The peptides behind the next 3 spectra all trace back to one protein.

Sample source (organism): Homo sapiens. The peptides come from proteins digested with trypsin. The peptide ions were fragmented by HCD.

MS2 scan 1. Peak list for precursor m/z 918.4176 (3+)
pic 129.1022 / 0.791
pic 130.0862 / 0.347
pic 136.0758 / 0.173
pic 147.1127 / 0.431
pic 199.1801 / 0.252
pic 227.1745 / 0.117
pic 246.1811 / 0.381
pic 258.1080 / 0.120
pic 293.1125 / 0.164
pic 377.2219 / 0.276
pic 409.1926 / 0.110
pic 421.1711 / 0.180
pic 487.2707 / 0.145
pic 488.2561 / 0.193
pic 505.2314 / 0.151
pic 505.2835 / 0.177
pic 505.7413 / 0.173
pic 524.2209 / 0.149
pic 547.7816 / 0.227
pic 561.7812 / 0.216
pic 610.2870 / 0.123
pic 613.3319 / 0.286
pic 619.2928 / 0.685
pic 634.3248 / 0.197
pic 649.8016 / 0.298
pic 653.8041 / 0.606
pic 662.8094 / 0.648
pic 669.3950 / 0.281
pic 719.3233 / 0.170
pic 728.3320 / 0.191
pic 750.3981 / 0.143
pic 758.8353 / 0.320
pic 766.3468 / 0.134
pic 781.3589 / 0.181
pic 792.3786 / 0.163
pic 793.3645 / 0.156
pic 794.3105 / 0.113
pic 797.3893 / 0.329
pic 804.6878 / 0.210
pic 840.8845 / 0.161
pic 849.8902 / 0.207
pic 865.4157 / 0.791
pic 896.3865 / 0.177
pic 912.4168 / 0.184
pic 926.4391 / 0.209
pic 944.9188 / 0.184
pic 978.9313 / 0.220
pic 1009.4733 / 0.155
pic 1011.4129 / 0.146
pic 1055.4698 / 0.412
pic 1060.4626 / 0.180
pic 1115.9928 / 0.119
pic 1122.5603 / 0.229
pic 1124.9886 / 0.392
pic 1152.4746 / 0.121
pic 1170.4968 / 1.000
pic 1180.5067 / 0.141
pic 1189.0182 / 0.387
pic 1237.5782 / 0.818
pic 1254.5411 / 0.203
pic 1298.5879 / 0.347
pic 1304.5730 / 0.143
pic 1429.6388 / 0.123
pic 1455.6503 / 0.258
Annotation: y1 +K (147.1127), y2 +V (246.1811), y3 +M (377.2219), y4 +Q (505.2835), y5 +E (634.3248), y6 +Y (797.3893), y7 +E (926.4391), y8 +E (1055.4698), y9 +D (1170.4968), y10 +K (1298.5879), y10^2 (649.8016), y11 +M (1429.6388), y12^2 +S (758.8353), y16^2 (944.9188), y20^3 (804.6878), b2 +LL (227.1745), b5 +DDR (613.3319), b6 +H (750.3981), b7 +D (865.4157), b9 +SG (1009.4733), b9^2 (505.2314), b10 +L (1122.5603), b10^2 (561.7812), b11 +D (1237.5782), b11^2 (619.2928), b12^2 +S (662.8094), b13 +M (1455.6503), b13^2 (728.3320), b14^2 +K (792.3786), b15^2 +D (849.8902), b17^2 +EE (978.9313), b18^2 +Y (1060.4626), b19^2 +E (1124.9886), b20^2 +Q (1189.0182), b21^2 +M (1254.5411), y1-H2O (129.1022), y1-NH3 (130.0862), y4-H2O (487.2707), y4-NH3 (488.2561), y9-H2O (1152.4746), b11-H2O^2 (610.2870), b12-H2O^2 (653.8041), b13-H2O^2 (719.3233), b15-H2O^2 (840.8845), b19-H2O^2 (1115.9928), b20-NH3^2 (1180.5067), a2 (199.1801), precursor-H2O^3 (912.4168), internal EQ (258.1080), internal EY (293.1125), internal DRH (409.1926), internal YEQ (421.1711), internal DDRH (524.2209), imm(Y) (136.0758)
Rank 1: LLDDRHDSGLDSMKDEEYEQMVK
How sure: 99%

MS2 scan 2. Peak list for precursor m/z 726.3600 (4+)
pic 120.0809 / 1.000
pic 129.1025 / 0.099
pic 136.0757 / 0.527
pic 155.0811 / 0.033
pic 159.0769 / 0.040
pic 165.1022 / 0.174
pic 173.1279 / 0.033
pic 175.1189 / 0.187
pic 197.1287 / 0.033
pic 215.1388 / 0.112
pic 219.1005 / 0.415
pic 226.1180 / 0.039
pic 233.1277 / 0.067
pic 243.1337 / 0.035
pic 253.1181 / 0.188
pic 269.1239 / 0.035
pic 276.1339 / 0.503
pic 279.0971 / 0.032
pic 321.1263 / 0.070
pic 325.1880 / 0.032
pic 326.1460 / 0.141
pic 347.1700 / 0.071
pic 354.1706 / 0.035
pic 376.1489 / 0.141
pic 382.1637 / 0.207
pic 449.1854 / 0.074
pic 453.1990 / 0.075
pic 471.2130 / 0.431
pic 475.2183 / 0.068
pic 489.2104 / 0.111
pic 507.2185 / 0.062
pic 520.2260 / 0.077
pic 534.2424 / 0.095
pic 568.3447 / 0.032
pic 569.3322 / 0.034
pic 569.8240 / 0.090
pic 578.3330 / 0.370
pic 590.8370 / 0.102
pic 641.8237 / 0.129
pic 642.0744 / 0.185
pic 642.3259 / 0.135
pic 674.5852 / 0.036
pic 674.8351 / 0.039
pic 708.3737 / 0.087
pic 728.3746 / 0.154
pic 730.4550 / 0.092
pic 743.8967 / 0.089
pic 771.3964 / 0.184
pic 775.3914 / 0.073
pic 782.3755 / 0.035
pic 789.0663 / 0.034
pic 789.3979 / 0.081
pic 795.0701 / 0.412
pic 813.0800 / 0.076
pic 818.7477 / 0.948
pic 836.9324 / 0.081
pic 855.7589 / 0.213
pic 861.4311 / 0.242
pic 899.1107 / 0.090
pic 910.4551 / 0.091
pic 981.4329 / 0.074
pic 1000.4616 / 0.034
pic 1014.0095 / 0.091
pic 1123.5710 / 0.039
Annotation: y1 +R (175.1189), y6 (730.4550), y10^2 (578.3330), y12^2 +ME (708.3737), y13^2 +A (743.8967), y14^2 +W (836.9324), y17^2 +PQE (1014.0095), y18^3 +R (728.3746), y19^3 +E (771.3964), y20^3 +A (795.0701), y21^3 +A (818.7477), y22^3 +Q (861.4311), y23^3 +F (910.4551), b2 +[+42.0106]-MF (321.1263), b3 +Q (449.1854), b4 +A (520.2260), y10-H2O^2 (569.3322), y10-NH3^2 (569.8240), internal GP (155.0811), internal PQ (226.1180), internal FQ (276.1339), internal FQA (347.1700), imm(F) (120.0809)
Rank 1: [+42.0106]-MFQAAERPQEWAMEGPRDGLKKER
How sure: 99%

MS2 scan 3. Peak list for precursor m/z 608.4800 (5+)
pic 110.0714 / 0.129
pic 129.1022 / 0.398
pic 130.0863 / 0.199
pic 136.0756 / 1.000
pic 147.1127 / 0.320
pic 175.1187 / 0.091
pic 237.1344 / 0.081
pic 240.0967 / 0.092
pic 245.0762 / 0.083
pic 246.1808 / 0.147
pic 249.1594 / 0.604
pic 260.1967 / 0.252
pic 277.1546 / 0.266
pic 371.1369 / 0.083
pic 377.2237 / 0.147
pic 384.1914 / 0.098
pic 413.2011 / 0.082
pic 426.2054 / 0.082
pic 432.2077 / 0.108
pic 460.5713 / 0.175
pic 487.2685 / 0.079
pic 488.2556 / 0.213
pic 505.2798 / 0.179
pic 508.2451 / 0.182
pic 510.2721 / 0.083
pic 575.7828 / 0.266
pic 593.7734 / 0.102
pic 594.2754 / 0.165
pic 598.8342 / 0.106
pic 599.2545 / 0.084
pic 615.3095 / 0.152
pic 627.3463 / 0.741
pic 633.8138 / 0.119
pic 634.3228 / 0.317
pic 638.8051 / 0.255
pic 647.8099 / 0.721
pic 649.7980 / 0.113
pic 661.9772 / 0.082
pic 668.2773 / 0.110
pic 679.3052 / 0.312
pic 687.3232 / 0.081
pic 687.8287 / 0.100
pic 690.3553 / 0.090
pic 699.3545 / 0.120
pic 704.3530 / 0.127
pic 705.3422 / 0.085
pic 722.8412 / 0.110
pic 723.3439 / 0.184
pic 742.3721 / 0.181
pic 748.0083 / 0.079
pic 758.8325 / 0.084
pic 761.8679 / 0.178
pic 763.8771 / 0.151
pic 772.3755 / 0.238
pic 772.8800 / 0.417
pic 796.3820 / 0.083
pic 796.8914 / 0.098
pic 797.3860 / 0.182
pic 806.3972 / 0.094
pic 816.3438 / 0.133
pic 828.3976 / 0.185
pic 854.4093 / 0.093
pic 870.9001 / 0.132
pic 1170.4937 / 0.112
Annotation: y1 +K (147.1127), y2 +V (246.1808), y3 +M (377.2237), y4 +Q (505.2798), y5 +E (634.3228), y6 +Y (797.3860), y9 +DEE (1170.4937), y10^2 +K (649.7980), y12^2 +SM (758.8325), y13^2 +D (816.3438), b5 (627.3463), b6 +D (742.3721), b9^2 +RHD (575.7828), b9^3 (384.1914), b10^3 +S (413.2011), b11^2 +G (647.8099), b11^3 (432.2077), b12^2 +L (704.3530), b13^2 +D (761.8679), b13^3 (508.2451), b15^2 +SM (870.9001), b17^3 +KD (661.9772), b19^3 +EE (748.0083), y1-H2O (129.1022), y1-NH3 (130.0863), y4-H2O (487.2685), y4-NH3 (488.2556), b11-H2O^2 (638.8051), b14-H2O^2 (796.3820), internal DE (245.0762), imm(H) (110.0714), imm(Y) (136.0756)
Rank 1: ERLLDDRHDSGLDSMKDEEYEQMVK
How sure: 99%

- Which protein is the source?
  NF-kappa-B inhibitor alpha (NFKBIA, P25963).

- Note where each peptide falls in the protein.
  MFQAAERPQEWAMEGPRDGLKKER (1-24), ERLLDDRHDSGLDSMKDEEYEQMVK (23-47), LLDDRHDSGLDSMKDEEYEQMVK (25-47).

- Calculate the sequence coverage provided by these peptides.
  covered=47; length=317 residues; coverage=15%